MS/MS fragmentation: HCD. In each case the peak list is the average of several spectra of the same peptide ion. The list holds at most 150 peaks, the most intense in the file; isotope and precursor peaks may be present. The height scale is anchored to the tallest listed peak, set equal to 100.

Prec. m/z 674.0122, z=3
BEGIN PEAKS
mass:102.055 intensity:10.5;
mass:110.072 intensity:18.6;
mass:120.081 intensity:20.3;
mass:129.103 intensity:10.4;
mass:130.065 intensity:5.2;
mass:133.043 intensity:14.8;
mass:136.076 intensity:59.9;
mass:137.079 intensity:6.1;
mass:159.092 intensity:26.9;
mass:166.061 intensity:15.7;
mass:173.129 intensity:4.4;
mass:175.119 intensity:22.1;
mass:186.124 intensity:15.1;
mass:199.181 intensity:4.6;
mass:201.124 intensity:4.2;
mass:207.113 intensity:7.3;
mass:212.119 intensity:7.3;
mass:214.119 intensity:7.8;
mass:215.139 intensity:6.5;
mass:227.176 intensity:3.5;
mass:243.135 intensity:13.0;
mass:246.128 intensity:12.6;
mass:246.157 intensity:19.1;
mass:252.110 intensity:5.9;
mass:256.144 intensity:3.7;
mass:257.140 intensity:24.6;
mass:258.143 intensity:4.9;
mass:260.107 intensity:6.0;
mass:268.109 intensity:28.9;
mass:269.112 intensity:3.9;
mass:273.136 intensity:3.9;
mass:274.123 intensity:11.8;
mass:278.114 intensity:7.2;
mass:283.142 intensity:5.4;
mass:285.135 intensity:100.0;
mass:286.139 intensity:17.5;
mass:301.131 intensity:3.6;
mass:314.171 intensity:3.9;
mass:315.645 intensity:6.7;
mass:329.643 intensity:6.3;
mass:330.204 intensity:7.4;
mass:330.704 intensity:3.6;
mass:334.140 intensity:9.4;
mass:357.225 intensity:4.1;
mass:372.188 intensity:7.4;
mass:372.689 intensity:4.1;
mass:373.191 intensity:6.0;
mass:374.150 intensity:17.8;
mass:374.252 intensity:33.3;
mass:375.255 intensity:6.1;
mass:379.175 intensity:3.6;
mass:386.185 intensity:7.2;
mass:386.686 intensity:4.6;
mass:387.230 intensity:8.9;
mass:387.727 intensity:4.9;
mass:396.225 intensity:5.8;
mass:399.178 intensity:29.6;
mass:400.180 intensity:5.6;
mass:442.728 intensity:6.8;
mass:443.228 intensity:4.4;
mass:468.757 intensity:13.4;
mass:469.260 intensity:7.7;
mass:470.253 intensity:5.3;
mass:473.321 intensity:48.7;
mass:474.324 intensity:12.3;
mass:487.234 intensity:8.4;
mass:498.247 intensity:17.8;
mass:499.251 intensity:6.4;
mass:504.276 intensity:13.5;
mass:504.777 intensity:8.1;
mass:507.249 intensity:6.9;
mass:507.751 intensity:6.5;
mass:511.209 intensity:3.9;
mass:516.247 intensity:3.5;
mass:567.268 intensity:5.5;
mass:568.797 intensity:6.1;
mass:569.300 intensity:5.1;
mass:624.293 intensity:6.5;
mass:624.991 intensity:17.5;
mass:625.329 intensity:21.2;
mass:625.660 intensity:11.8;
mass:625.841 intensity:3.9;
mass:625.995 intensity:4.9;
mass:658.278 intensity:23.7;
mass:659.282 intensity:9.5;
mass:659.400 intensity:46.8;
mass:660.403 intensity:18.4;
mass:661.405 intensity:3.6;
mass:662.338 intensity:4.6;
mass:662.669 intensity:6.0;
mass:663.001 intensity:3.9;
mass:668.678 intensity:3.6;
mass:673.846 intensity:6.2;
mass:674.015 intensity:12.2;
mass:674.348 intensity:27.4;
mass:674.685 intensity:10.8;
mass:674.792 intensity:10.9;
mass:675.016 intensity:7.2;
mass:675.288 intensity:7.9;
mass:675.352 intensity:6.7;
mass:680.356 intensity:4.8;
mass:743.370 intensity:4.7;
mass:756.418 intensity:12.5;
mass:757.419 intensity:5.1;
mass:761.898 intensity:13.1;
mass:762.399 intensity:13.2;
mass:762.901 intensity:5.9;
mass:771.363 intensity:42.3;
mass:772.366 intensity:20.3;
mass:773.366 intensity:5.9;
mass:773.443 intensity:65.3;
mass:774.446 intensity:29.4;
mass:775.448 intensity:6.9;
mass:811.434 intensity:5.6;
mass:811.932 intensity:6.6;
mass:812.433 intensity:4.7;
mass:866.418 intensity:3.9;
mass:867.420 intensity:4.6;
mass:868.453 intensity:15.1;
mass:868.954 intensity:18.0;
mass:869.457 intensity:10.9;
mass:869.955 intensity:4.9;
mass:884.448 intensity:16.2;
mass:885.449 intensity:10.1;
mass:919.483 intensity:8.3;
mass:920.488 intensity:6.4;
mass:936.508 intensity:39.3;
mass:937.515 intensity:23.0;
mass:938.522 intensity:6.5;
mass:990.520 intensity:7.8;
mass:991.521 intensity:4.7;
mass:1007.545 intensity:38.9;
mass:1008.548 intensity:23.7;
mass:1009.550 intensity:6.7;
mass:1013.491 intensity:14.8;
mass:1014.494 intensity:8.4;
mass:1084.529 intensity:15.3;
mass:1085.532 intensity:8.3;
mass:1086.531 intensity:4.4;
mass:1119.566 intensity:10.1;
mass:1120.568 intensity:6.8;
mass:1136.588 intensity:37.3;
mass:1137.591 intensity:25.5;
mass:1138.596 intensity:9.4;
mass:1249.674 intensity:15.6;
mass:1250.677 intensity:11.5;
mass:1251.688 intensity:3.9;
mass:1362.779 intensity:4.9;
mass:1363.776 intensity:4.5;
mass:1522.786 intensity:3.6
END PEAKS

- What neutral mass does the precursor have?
  Result 2019.015 Da; calc: (m/z − 1.00728) × 3.

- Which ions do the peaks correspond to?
  285.135: b2; 773.443: y6; 136.076: imm(Y); 473.321: y4; 659.400: y5; 771.363: b6; 936.508: y7; 1007.545: y8; 1136.588: y9; 374.252: y3; 399.178: b3; 774.446: y6 isotope; 674.348: prec(3+) isotope; 159.092: imm(W); 1137.591: y9 isotope; 257.140: a2; 1008.548: y8 isotope; 658.278: b5; 937.515: y7 isotope; 175.119: y1; 625.329: y15(3+) isotope; 120.081: imm(F); 772.366: b6 isotope; 246.157: y2; 110.072: imm(H); 660.403: y5 isotope; 868.954: y14(2+) isotope; 498.247: b4; 374.150: internal NVC[+57.0215]; 286.139: b2 isotope; 624.991: y15(3+); 884.448: b7; 1249.674: y10; 1084.529: b9; 868.453: y14(2+); 186.124: internal NV-CO; 133.043: imm(C(cam)); 1013.491: b8; 504.276: y8(2+); 468.757: y7(2+); 762.399: y12(2+) isotope; 761.898: y12(2+); 243.135: internal LE; 246.128: internal C[+57.0215]L-CO; 756.418: y6-NH3; 474.324: y4 isotope; 674.015: prec(3+); 625.660: y15(3+) 2nd isotope; 274.123: internal C[+57.0215]L; 1250.677: y10 isotope; 869.457: y14(2+) 2nd isotope; 674.685: prec(3+) 2nd isotope; 102.055: imm(E); 885.449: b7 isotope; 1119.566: y9-NH3; 659.282: b5 isotope; 1138.596: y9 2nd isotope; 1014.494: b8 isotope; 487.234: internal NVC[+57.0215]L; 919.483: y7-NH3; 1085.532: b9 isotope; 504.777: y8(2+) isotope; 990.520: y8-NH3; 214.119: internal NV; 469.260: y7(2+) isotope; 330.204: y5(2+); 675.016: prec(3+) 3rd isotope; 386.185: b6(2+); 278.114: internal YN; 775.448: y6 2nd isotope; 507.249: b8(2+); 442.728: b7(2+); 1120.568: y9-NH3 isotope; 1009.550: y8 2nd isotope; 811.932: y13(2+) isotope; 507.751: b8(2+) isotope; 624.293: b10(2+); 938.522: y7 2nd isotope; 215.139: internal LE-CO; 499.251: b4 isotope; 920.488: y7-NH3 isotope; 329.643: b5(2+); 375.255: y3 isotope; 137.079: imm(Y) isotope; 568.797: y9(2+); 260.107: internal VC[+57.0215]; 373.191: internal VC[+57.0215]L; 252.110: internal HN; 773.366: b6 2nd isotope; 762.901: y12(2+) 2nd isotope; 400.180: b3 isotope; 811.434: y13(2+); 470.253: a4; 569.300: y9(2+) isotope; 757.419: y6-NH3 isotope; 258.143: a2 isotope; 869.955: y14(2+) 3rd isotope; 625.995: y15(3+) 3rd isotope; 991.521: y8-NH3 isotope; 743.370: a6; 812.433: y13(2+) 2nd isotope; 386.686: b6(2+) isotope; 199.181: internal LL-CO; 867.420: b7-NH3; 443.228: b7(2+) isotope; 1086.531: b9 2nd isotope; 357.225: y3-NH3; 314.171: internal LEA; 273.136: internal NW-CO; 511.209: internal HNVC[+57.0215]; 1251.688: y10 2nd isotope; 301.131: internal NW; 661.405: y5 2nd isotope; 330.704: y5(2+) isotope; 1522.786: y12; 227.176: internal LL; 516.247: internal C[+57.0215]LLE

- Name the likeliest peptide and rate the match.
  FHNVC[+57.0215]LLEAYNWVKAR [very strong, 99%]